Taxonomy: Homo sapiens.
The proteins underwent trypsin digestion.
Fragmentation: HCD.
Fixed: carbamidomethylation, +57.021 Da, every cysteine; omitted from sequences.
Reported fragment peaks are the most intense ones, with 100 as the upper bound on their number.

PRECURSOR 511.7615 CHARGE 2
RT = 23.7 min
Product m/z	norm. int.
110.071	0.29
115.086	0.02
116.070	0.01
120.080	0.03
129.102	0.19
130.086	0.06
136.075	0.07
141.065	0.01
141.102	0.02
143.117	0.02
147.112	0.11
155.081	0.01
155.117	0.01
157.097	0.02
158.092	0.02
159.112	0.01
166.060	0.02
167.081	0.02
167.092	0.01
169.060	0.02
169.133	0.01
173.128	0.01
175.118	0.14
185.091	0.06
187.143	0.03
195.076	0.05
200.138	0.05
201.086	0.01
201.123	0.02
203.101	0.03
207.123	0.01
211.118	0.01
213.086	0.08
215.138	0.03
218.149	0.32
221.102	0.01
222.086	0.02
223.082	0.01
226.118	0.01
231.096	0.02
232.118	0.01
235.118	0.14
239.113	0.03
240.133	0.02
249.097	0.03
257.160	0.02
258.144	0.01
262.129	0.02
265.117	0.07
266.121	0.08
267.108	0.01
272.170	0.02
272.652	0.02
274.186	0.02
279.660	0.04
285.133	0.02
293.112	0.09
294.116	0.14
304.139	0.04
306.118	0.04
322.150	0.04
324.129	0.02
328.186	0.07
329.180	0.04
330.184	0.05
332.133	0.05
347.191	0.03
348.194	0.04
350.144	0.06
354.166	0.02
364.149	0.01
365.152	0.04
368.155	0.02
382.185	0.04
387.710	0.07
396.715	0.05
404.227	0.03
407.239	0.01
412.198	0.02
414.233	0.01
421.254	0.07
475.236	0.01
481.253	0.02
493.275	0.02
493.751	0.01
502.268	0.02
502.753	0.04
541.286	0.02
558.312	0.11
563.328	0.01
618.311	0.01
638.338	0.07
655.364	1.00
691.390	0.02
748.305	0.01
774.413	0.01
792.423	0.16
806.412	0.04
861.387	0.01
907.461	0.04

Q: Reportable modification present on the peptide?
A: Yes. To report: acetylation on the N-terminus.

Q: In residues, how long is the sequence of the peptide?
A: 8 residues.

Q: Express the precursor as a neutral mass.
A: Neutral mass = 2 × (m/z − 1.00728) = 1021.508 Da.

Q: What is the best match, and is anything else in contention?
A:
#1 (+42.01)-STHPHFVR (almost certain)

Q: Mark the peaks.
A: 110.071 immonium H | 120.080 immonium F | 158.092 y1-NH3 | 175.118 y1 | 203.101 a2 | 207.123 int(HP-CO) | 211.118 int(TH-CO) | 213.086 b2-H2O | 221.102 int(TH-H2O) | 231.096 b2 | 235.118 int(HP) | 239.113 int(TH) | 257.160 y2-NH3 | 274.186 y2 | 279.660 y4^2 | 285.133 int(HF) | 328.186 y5^2 | 350.144 b3-H2O | 368.155 b3 | 382.185 int(PHF) | 396.715 y6^2 | 404.227 y3-NH3 | 421.254 y3 | 481.253 int(PHFV) | 502.753 precursor-H2O^2 | 541.286 y4-NH3 | 558.312 y4 | 638.338 y5-NH3 | 655.364 y5 | 792.423 y6

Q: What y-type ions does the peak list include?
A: y1, y2, y3, y4, y5 and y6.

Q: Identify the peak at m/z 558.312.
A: At m/z 558.312: y4, corresponding to the last 4 residues (HFVR), charge 1+.